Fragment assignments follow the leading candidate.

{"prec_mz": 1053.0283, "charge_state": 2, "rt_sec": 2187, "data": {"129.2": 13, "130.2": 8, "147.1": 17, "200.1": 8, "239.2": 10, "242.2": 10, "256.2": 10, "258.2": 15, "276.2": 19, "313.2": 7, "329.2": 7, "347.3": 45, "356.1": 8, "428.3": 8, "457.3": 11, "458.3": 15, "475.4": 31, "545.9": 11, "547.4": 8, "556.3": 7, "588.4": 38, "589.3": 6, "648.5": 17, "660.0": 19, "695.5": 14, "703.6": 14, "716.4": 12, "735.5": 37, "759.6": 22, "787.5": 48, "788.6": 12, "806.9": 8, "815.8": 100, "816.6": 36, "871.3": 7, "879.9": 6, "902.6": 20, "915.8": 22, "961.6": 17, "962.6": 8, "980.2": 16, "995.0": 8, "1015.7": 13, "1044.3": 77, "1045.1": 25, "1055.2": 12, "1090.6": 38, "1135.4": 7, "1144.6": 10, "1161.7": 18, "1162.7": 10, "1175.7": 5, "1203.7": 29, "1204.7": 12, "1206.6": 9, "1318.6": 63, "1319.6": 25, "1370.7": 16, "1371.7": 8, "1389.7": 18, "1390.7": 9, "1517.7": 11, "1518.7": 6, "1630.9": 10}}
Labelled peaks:
- y1 +K, 147.1
- y2 +E, 276.2
- y3 +A, 347.3
- y4 +Q, 475.4
- y5 +L, 588.4
- y6 +Q, 716.4
- y7 +A, 787.5
- y8 +D, 902.6
- y9 +I, 1015.7
- y10 +E, 1144.6
- y12 +PE, 1370.7
- b2 +VR, 256.2
- b4 +QY, 547.4
- b5 +T, 648.5
- b6 +S, 735.5
- b8 +PE, 961.6
- b9 +E, 1090.6
- b9^2, 545.9
- b10 +I, 1203.7
- b11 +D, 1318.6
- b11^2, 660.0
- b12 +A, 1389.7
- b12^2, 695.5
- b13 +Q, 1517.7
- b13^2, 759.6
- b14 +L, 1630.9
- b15^2 +Q, 879.9
- b16^2 +A, 915.8
- b17^2 +E, 980.2
- y1-18, 129.2
- y2-18, 258.2
- y3-18, 329.2
- y4-18, 457.3
- y4-17, 458.3
- b2-17, 239.2
- a10, 1175.7
- parent-18^2, 1044.3
- y5 13C, 589.3
- y7 13C, 788.6
- b8 13C, 962.6
- b10 13C, 1204.7
- b11 13C, 1319.6
- b12 13C, 1390.7
- b13 13C, 1518.7
Candidate: VRQYTSPEEIDAQLQAEK, secure, 99%
Modified residues: none
Precursor error: -0.8 ppm
Intensity explained: 73%
Bond coverage: 14 of 17
Protein: 28 kDa heat- and acid-stable phosphoprotein (Pdap1, Q3UHX2)
Residues: 14-31
Observed mass: 2104.042 Da

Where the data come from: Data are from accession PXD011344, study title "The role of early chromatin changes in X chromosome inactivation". The sample material stems from Mus musculus. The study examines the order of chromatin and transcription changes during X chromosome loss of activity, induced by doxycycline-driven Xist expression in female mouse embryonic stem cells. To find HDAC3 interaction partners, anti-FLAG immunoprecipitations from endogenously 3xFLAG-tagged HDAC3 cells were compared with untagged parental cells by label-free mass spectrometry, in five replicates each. Recorded for this sample: strain: TX1072 female embryonic stem cell line or derived clone; material: embryonic stem cell nuclear extract; extract: anti-FLAG immunoprecipitation, on-bead digest. Enzyme: trypsin. Spectra from Orbitrap Fusion, fragmentation method HCD. MS2 resolution: low (0.5 m/z tolerance).